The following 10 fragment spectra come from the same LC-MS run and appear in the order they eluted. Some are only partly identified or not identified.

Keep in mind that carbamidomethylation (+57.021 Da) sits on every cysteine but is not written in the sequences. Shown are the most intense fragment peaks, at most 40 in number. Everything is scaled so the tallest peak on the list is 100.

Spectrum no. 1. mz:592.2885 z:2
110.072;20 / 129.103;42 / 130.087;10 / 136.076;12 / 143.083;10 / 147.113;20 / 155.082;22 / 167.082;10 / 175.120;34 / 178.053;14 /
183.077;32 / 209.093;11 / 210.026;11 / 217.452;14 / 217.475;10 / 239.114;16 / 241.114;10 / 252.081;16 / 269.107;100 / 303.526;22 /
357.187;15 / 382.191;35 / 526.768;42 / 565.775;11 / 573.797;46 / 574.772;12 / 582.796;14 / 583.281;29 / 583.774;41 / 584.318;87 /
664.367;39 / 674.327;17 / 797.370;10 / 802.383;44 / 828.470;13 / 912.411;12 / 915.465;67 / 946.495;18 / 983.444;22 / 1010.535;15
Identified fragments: no assignments
Plausible peptides: no confident match

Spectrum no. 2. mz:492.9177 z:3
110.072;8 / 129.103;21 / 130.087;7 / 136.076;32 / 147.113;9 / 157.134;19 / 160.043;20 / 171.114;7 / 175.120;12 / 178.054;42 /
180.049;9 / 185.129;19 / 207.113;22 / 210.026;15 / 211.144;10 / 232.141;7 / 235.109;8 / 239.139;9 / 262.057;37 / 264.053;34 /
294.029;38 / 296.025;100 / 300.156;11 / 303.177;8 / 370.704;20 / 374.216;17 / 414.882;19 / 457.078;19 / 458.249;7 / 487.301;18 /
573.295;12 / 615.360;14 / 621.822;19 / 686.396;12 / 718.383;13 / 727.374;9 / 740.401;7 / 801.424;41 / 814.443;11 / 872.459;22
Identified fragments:
| m/z | ion |
|---|---|
| 175.120 | y1+ +R |
| 232.141 | y2+ +G |
| 573.295 | y10++ |
| 621.822 | y11++ +P |
| 414.882 | y11+++ |
| 235.109 | b2+ +YA |
| 207.113 | a2+ |
| 136.076 | imm. Y |
Plausible peptides:
- YAPTDTPEKIEGR (more likely than not, 65%)
- other (less likely, 35%)

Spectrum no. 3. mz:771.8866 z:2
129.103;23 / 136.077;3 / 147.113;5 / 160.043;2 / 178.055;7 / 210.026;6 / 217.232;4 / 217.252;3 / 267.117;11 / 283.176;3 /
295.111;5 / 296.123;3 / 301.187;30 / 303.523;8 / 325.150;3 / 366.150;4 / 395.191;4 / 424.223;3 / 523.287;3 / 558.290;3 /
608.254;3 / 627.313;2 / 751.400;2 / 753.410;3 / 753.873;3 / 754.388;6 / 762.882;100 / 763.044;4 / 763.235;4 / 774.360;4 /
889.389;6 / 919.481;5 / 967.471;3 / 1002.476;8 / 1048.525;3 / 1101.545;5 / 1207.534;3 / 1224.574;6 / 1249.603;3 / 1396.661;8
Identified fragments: no assignments
Plausible peptides: no confident match

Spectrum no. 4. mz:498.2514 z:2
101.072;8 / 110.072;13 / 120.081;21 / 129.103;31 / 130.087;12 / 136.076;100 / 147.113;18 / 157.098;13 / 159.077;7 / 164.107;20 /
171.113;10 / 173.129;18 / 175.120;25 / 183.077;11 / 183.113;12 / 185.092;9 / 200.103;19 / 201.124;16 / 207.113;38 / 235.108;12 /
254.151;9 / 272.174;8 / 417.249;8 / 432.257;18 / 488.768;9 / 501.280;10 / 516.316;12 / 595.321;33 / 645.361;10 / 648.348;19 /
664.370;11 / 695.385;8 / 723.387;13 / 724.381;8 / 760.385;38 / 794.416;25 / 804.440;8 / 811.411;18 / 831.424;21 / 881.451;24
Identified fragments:
| m/z | ion |
|---|---|
| 175.120 | y1+ +R |
| 272.174 | y2+ +P |
| 501.280 | y4+ +TQ |
| 648.348 | y5+ +F |
| 811.411 | y6+ +Y |
| 185.092 | b2+ +SP |
| 157.098 | a2+ |
| 101.072 | imm. Q |
| 120.081 | imm. F |
| 136.076 | imm. Y |
Plausible peptides:
- SPYFTQPR (highly likely, 90%)
PTMs: none
Calculated mass: 994.4872 Da
Explained intensity: 32%
Cleavages seen: 5 of 7
Protein match: Exodeoxyribonuclease 7 large subunit (xseA, A0ABT6TEU5)

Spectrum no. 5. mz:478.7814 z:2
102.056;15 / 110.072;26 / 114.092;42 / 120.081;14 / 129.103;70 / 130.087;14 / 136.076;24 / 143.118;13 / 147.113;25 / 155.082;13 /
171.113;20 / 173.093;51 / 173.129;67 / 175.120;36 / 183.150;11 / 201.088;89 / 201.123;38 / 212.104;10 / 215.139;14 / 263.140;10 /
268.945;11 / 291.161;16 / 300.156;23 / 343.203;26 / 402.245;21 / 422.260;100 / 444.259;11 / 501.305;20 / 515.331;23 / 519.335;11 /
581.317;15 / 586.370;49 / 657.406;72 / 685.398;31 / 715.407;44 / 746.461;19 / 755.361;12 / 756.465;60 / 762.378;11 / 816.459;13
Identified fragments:
| m/z | ion |
|---|---|
| 175.120 | y1+ +R |
| 402.245 | y3+ +VQ |
| 515.331 | y4+ +I |
| 586.370 | y5+ +A |
| 657.406 | y6+ +A |
| 201.088 | b2+ +AE |
| 300.156 | b3+ +V |
| 173.093 | a2+ |
| 102.056 | imm. E |
Plausible peptides:
- AEVAAIVQR (highly likely, 95%)
PTMs: none
Calculated mass: 955.5451 Da
Explained intensity: 32%
Cleavages seen: 6 of 8

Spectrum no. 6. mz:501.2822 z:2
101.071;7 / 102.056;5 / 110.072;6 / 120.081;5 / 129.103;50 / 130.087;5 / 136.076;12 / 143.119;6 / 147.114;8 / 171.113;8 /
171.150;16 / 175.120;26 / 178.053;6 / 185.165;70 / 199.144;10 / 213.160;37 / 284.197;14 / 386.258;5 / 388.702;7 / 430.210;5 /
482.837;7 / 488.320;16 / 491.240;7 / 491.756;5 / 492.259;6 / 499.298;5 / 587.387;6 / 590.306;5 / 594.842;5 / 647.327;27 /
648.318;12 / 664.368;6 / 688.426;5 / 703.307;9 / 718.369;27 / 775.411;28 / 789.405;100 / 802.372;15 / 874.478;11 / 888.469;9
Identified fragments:
| m/z | ion |
|---|---|
| 175.120 | y1+ +R |
| 491.240 | y4+ +NAM |
| 590.306 | y5+ +V |
| 647.327 | y6+ +G |
| 718.369 | y7+ +A |
| 789.405 | y8+ +A |
| 888.469 | y9+ +V |
| 213.160 | b2+ +IV |
| 284.197 | b3+ +A |
| 185.165 | a2+ |
| 143.119 | int. VA-CO |
| 171.113 | int. VA |
Plausible peptides:
- IVAAGVNAMR (almost certain, 99%)
PTMs: none
Calculated mass: 1000.5488 Da
Explained intensity: 54%
Cleavages seen: 7 of 9
Protein match: Fe-S cluster assembly ATPase SufC (sufC, A0ABT6TFQ2)

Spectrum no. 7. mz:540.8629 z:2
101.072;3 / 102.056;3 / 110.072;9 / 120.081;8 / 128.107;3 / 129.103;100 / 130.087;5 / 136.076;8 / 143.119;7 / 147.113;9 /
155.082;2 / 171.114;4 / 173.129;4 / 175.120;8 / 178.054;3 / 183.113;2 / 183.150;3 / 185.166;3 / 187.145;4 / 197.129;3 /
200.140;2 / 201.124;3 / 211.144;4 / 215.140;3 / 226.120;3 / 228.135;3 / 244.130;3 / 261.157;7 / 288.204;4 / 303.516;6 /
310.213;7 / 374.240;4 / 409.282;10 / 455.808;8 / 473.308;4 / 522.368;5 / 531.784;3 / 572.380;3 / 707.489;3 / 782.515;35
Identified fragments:
| m/z | ion |
|---|---|
| 147.113 | y1+ +K |
| 261.157 | y2+ +N |
| 374.240 | y3+ +L |
| 409.282 | b4+ |
| 707.489 | b7+ +VKA |
| 129.103 | y1-H2O+ |
| 130.087 | y1-NH3+ |
| 244.130 | y2-NH3+ |
| 310.213 | b6-NH3++ |
Plausible peptides:
- VVIPVKALNK (more likely than not, 65%)
- other (less likely, 35%)

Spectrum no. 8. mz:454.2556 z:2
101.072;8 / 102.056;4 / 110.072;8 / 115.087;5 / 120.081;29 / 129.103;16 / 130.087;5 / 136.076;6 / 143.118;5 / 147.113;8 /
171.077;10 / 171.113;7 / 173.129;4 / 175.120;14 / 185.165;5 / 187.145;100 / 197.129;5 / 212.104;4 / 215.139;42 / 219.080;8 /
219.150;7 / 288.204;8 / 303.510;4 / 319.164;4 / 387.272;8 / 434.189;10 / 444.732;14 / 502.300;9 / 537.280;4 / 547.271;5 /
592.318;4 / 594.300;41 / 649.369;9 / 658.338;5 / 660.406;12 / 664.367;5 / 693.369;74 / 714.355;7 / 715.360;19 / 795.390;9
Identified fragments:
| m/z | ion |
|---|---|
| 537.280 | y4+ |
| 594.300 | y5+ +G |
| 693.369 | y6+ +V |
| 215.139 | b2+ +TL |
| 102.056 | y1-H2O+ |
| 197.129 | b2-H2O+ |
| 187.145 | a2+ |
| 120.081 | imm. F |
Plausible peptides:
- TLVGNFRT (about even, 60%)
- other (about even, 40%)

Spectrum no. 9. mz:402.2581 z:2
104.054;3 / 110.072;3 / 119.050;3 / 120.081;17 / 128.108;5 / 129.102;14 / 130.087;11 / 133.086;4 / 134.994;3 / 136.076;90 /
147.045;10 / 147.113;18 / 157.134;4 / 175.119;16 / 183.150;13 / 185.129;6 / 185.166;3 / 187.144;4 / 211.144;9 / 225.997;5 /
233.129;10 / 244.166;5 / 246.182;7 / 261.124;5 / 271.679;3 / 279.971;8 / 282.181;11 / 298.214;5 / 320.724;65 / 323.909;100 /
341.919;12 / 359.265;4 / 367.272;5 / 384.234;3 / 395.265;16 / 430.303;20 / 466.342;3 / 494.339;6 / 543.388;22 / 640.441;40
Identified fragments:
| m/z | ion |
|---|---|
| 147.113 | y1+ +K |
| 246.182 | y2+ +V |
| 359.265 | y3+ +I |
| 430.303 | y4+ +A |
| 543.388 | y5+ +I |
| 640.441 | y6+ +P |
| 320.724 | y6++ |
| 261.124 | b2+ +YP |
| 129.102 | y1-H2O+ |
| 130.087 | y1-NH3+ |
| 233.129 | a2+ |
| 157.134 | int. IA-CO |
| 183.150 | int. PI-CO |
| 185.129 | int. IA |
| 211.144 | int. PI |
| 282.181 | int. PIA |
| 298.214 | int. IAI |
| 395.265 | int. PIAI |
| 494.339 | int. PIAIV |
| 136.076 | imm. Y |
Plausible peptides:
- YPIAIVK (almost certain, 98%)
PTMs: none
Calculated mass: 802.4953 Da
Explained intensity: 64%
Cleavages seen: 6 of 6
Protein match: Acetylornithine aminotransferase (argD, A0ABT6TVM3)

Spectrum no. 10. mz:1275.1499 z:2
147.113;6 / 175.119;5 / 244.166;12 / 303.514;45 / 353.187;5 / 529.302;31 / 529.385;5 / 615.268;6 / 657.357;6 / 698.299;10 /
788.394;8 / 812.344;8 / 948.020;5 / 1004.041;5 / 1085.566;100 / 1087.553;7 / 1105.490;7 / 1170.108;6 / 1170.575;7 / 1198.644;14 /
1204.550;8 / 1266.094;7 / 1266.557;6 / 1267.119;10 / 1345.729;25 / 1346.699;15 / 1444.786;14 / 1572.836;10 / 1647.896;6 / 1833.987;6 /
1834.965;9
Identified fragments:
| m/z | ion |
|---|---|
| 147.113 | y1+ +K |
| 244.166 | y2+ +P |
| 529.302 | y5+ +PTS |
| 657.357 | y6+ +Q |
| 788.394 | y7+ +M |
| 1085.566 | y10+ +PLS |
| 1198.644 | y11+ +I |
| 1345.729 | y12+ +F |
| 1444.786 | y13+ +V |
| 1572.836 | y14+ +Q |
| 1833.987 | y17+ +GGF |
| 615.268 | b5+ |
| 1105.490 | b10+ |
| 1204.550 | b11+ +V |
| 353.187 | b3-H2O+ |
| 698.299 | b6-H2O+ |
| 812.344 | b8-H2O+ |
Plausible peptides:
- ELQDETGGFQVFIPLSMQPTSPK (highly likely, 90%)
PTMs: none
Calculated mass: 2548.2519 Da
Explained intensity: 66%
Cleavages seen: 12 of 22
Protein match: Aminodeoxyfutalosine synthase (mqnE, A0ABT6TD64)

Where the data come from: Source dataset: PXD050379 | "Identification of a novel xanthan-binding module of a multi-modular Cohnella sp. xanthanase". Taxonomy: Cohnella sp. Conditions of this sample: strain: 56 VKM B-36720; genome: JAZDQE000000000; material: culture supernatant (secretome); extract: in-gel tryptic digest. Digest: trypsin. Measured on Q Exactive HF (HCD).